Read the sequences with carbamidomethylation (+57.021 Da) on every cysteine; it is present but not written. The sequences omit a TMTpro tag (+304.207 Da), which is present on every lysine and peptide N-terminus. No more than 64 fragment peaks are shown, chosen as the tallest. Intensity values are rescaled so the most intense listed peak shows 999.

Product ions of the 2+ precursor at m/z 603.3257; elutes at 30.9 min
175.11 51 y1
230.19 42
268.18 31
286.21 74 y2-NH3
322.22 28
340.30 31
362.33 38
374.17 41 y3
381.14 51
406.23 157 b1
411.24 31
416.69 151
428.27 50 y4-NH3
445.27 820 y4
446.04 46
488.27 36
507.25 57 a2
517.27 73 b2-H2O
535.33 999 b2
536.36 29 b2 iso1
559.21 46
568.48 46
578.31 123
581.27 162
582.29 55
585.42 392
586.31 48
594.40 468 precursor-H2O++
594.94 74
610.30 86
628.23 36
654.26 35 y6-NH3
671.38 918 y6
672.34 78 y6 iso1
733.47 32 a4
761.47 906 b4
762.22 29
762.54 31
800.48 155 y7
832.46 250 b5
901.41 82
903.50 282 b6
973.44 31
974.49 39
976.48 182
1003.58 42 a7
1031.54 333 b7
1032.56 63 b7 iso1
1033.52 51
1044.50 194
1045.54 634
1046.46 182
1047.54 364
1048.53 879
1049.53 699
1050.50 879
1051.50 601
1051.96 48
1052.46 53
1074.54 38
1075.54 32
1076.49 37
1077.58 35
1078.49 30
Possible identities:
#1 TEPEAAQR (99%)
Elemental formula: C44[13C]7H85N13[15N]2O18 | Precursor mass error: -0.3 ppm | Backbone bonds with an ion: 6 of 7 | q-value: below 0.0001 | Protein: Xylulose kinase (KY5_2521, A0A291Q752) | Position in protein: 142-149 | Taxon: Streptomyces formicae | Precursor neutral mass: 1204.637 Da

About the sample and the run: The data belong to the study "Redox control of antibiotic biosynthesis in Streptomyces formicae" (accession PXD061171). The sample is from Streptomyces formicae. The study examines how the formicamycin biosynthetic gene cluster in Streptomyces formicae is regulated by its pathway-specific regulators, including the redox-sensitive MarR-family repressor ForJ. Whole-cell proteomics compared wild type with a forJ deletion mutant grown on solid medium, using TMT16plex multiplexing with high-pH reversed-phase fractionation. Sample details: material: whole-cell biomass; medium: SFM agar; time: 5 days growth. Proteolysis: trypsin. Peptides were fragmented with CID and the spectra were recorded on Orbitrap Eclipse. Fragment masses are of low resolution, good to about 0.5 m/z.